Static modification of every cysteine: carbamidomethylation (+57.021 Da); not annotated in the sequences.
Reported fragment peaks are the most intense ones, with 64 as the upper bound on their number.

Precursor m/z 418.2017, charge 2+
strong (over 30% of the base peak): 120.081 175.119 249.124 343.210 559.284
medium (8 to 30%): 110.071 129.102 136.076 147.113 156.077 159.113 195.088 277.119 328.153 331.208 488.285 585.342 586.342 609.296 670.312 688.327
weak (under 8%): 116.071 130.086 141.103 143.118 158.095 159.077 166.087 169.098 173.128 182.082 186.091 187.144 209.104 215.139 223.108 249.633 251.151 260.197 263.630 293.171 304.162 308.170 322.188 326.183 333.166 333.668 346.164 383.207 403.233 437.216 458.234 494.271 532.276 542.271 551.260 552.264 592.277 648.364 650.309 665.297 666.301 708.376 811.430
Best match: FETDPAR
How sure: 99%
Mods: none; Formula: C36H54N10O13; Monoisotopic mass: 834.3872 Da; Precursor mass error: +2.0 ppm; Explained intensity: 51%; Bond coverage: 5 of 6; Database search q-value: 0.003; From protein: DEAD (Asp-Glu-Ala-Asp) box polypeptide 41 (si:ch1073-75o15.3, E9QFV1); Termini: one end was not made by the enzyme; Order not shown by the fragments: P5-A6
Annotation: 120.081 = imm. F, 343.210 = y3, 559.284 = y5, 175.119 = y1, 249.124 = a2, 688.327 = y6, 277.119 = b2, 670.312 = y6-H2O, 326.183 = y3-NH3, 458.234 = y4, 158.095 = y1-NH3, 169.098 = internal PA, 141.103 = internal PA-CO

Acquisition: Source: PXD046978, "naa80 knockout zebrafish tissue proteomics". The sample was obtained from Danio rerio. Sample details: material: gut; genotype: wild type. Digestion: trypsin. Fragmentation by HCD; spectra measured on Orbitrap Exploris 480.